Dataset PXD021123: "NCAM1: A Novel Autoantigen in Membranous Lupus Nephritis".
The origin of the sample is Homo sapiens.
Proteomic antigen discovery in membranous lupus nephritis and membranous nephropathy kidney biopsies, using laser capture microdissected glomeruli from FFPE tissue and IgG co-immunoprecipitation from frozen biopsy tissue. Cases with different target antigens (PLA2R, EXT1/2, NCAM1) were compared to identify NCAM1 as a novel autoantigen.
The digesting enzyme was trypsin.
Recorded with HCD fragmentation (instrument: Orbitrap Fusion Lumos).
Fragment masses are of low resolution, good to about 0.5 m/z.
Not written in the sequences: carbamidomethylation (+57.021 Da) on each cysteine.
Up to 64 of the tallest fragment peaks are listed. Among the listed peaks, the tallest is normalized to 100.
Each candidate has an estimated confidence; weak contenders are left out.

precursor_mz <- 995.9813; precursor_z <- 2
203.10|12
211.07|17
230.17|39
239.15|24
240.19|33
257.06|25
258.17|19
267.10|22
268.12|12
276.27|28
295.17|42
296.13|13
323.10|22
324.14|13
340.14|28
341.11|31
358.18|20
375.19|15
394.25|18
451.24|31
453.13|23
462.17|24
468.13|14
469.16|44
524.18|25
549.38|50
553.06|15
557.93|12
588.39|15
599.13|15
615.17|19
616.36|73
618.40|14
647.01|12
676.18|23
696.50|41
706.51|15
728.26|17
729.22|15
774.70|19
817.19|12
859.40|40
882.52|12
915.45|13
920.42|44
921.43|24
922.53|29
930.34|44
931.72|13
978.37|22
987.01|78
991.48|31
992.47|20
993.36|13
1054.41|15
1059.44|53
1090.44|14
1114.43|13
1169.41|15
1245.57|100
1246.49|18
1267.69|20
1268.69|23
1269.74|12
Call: QQTQFLWEAYFSSVEK
Match confidence: confident
Chemical formula: C93H131N21O28 | Theoretical neutral mass: 1989.9472 Da | Error: +0.4 ppm | Matched intensity: 52% | Backbone bonds with an ion: 11 of 15 | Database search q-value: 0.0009 | Taxon: Homo sapiens | Measured neutral mass: 1989.948 Da | Residues whose order the peaks leave open: Q4-L6, E15-K16
Explained peaks:
203.10|12 unassigned
211.07|17 unassigned
230.17|39 unassigned
239.15|24 b2-H2O
240.19|33 b2-NH3
257.06|25 b2
258.17|19 unassigned
267.10|22 unassigned
268.12|12 unassigned
276.27|28 y2
295.17|42 unassigned
296.13|13 unassigned
323.10|22 unassigned
324.14|13 unassigned
340.14|28 b3-H2O
341.11|31 b3-NH3
358.18|20 b3
375.19|15 y3
394.25|18 unassigned
451.24|31 unassigned
453.13|23 unassigned
462.17|24 y4
468.13|14 b4-H2O
469.16|44 b4-NH3
524.18|25 unassigned
549.38|50 y5
553.06|15 unassigned
557.93|12 unassigned
588.39|15 unassigned
599.13|15 unassigned
615.17|19 b5-H2O
616.36|73 b5-NH3
618.40|14 unassigned
647.01|12 unassigned
676.18|23 unassigned
696.50|41 y6
706.51|15 unassigned
728.26|17 b6-H2O
729.22|15 unassigned
774.70|19 unassigned
817.19|12 unassigned
859.40|40 y7
882.52|12 unassigned
915.45|13 b7-NH3
920.42|44 unassigned
921.43|24 unassigned
922.53|29 unassigned
930.34|44 y8
931.72|13 unassigned
978.37|22 unassigned
987.01|78 precursor-H2O(2+)
991.48|31 unassigned
992.47|20 unassigned
993.36|13 unassigned
1054.41|15 unassigned
1059.44|53 y9
1090.44|14 unassigned
1114.43|13 b9-H2O
1169.41|15 unassigned
1245.57|100 y10
1246.49|18 y10 M+1
1267.69|20 unassigned
1268.69|23 unassigned
1269.74|12 unassigned